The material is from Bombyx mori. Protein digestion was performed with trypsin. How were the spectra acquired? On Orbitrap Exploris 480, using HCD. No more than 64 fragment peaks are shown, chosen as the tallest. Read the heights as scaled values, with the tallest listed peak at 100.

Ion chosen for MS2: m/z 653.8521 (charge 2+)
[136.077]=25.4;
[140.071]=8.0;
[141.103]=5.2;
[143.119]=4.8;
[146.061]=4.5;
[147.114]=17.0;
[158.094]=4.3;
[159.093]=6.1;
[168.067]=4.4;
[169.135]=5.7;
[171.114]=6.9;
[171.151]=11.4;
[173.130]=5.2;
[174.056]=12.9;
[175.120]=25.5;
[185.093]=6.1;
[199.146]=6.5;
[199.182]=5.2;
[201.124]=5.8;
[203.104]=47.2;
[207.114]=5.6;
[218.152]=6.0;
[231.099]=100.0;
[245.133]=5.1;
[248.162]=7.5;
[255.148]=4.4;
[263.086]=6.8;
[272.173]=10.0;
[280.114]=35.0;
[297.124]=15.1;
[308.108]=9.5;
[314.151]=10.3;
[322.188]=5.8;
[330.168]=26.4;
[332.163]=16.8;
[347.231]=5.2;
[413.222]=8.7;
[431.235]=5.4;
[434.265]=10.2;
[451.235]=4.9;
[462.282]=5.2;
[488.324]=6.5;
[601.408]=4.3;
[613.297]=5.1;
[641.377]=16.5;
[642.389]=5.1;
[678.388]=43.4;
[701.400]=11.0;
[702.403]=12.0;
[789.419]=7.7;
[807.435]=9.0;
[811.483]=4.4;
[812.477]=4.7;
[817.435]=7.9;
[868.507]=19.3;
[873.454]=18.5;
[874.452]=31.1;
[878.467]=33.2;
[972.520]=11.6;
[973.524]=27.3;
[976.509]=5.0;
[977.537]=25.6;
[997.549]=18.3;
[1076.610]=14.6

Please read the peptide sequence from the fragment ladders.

The precursor ion (m/z 653.8521, charge 2+) has a neutral mass of 1305.690 Da.

y ladder, starting at 19.018 for water plus a proton, read from the C-terminus:
y1 147.114: +128.096 = K
y2 248.162: +101.048 = T
y3 347.231: +99.069 = V
y4 434.265: +87.034 = S
y6 678.388: +244.123 = a gap that may be F + P, or L/I + M (this step gives no order)
y7 807.435: +129.047 = E
y8 878.467: +71.032 = A
y9 977.537: +99.070 = V
y10 1076.610: +99.073 = V
Remainder from the last y ion to MH+: 230.09 = a gap that may be E + T (this step gives no order)

b series (read from the N-terminus; start 1.007, a proton):
b2 231.099: +230.092 = a gap that may be E + T, or M + V (this step gives no order)
b3 330.168: +99.069 = V

Reading, N- to C-terminus: {230.092}VVAE{244.123}SVTK (unresolved stretches are given as masses).

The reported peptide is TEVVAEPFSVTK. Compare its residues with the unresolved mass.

The gap of 230.092 is TE, calculated 230.090.
The gap of 244.123 is PF, calculated 244.121.
Peptide mass: 1305.682 Da (calculated).

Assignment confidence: 0.99
Peak identities:
147.114	y1
248.162	y2
347.231	y3
434.265	y4
678.388	y6
807.435	y7
878.467	y8
977.537	y9
1076.610	y10
231.099	b2
330.168	b3
789.419	y7-H2O
203.104	a2
143.119	int(VA-CO)
171.114	int(VA)
171.151	int(VV-CO)
173.130	int(VT-CO)
199.146	int(VV)
201.124	int(VT)
245.133	int(PF)
314.151	int(PFS-H2O)
332.163	int(PFS)
431.235	int(PFSV)